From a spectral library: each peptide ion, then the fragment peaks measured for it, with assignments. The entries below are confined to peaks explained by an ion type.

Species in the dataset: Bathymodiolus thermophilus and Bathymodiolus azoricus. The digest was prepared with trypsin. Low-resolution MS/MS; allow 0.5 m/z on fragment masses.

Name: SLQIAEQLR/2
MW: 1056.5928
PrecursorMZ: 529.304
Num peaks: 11
288.3 230 y2
329.3 166 b3
416.4 227 y3
429.4 999 y7(2+)
442.2 324 b4
513.3 371 b5
545.4 491 y4
616.4 732 y5
729.5 676 y6
857.6 245 y7
883.4 383 b8
Confidence: 0.95

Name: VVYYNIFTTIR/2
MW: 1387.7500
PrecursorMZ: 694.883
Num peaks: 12
389.3 285 y3
490.4 863 y4
595.9 810 y9(2+)
637.4 952 y5
686.0 532 p-18(2+)
750.6 178 y6
752.4 356 b6
864.5 619 y7
899.4 305 b7
1027.7 407 y8
1101.6 165 b9
1190.6 999 y9
Confidence: 0.99